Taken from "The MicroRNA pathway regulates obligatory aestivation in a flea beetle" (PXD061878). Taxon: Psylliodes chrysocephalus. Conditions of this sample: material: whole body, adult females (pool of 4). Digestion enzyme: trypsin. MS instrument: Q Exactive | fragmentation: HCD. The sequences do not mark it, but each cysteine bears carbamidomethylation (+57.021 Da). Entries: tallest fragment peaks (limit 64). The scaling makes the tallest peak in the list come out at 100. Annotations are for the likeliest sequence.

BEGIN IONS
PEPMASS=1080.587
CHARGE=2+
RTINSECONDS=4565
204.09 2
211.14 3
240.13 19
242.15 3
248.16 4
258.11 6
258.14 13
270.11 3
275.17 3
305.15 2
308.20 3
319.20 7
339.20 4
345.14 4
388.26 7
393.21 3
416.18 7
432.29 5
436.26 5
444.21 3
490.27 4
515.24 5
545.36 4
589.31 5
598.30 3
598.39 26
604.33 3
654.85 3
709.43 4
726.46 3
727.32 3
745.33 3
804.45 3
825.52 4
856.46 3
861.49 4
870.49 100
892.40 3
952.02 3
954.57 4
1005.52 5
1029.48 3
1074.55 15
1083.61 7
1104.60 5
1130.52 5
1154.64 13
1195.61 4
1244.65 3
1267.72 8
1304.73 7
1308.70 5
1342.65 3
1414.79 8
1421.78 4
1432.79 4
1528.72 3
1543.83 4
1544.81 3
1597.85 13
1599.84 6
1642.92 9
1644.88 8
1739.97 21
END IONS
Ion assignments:
| m/z | ion |
|---|---|
| 248.16 | y2 |
| 319.20 | y3 |
| 545.36 | y5 |
| 1104.60 | y10 |
| 1304.73 | y12 |
| 1432.79 | y13 |
| 1642.92 | y15 |
| 1739.97 | y16 |
| 870.49 | y16²⁺ |
| 952.02 | y17²⁺ |
| 258.14 | b3 |
| 856.46 | b8 |
| 861.49 | y16-H2O²⁺ |
| 240.13 | b3-H2O |
| 211.14 | int(PL) |
| 242.15 | int(LQ) |
| 308.20 | int(PPL) |
| 339.20 | int(PLQ) |
| 436.26 | int(PPLQ) |
Putative peptide: GSIYPPLQSIVNCSVIIATK
Posterior probability: 99%
Modified residues: only the fixed ones; Chemical formula: C97H162N24O29S; Theoretical neutral mass: 2159.1660 Da; Bond coverage: 9 of 19; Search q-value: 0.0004; Protein: Malic enzyme (PSYICH_LOCUS2304, A0A9P0CJJ4); Protein positions: 568-587; Residues whose order the peaks leave open: G1-I3, P6-L7, S9-I10, V11-V15, T19-K20